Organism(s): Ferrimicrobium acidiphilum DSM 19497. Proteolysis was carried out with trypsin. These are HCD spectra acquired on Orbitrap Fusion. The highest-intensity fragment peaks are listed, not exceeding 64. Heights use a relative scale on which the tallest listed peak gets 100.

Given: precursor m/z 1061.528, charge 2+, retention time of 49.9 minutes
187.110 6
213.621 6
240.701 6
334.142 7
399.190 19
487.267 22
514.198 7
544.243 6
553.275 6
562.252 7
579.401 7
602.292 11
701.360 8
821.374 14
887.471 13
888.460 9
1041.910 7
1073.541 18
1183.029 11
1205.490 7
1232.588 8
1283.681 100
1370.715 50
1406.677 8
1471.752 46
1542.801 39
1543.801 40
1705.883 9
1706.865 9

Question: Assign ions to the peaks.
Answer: 487.27 [y4+], 602.29 [y5+ +D], 701.36 [y6+ +V], 887.47 [y8+ +SV], 1073.54 [y9+ +W], 1283.68 [y11+ +PI], 1370.72 [y12+ +S], 1471.75 [y13+ +T], 1542.80 [y14+ +A], 1705.88 [y15+ +Y], 399.19 [b4-H2O+], 562.25 [b5-H2O+], 821.37 [b8-H2O+], 187.11 [internal-SV], 1543.80 [y14+ isotope]

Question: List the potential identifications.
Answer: DLSTYATSPIWSVVDGPWK [99%]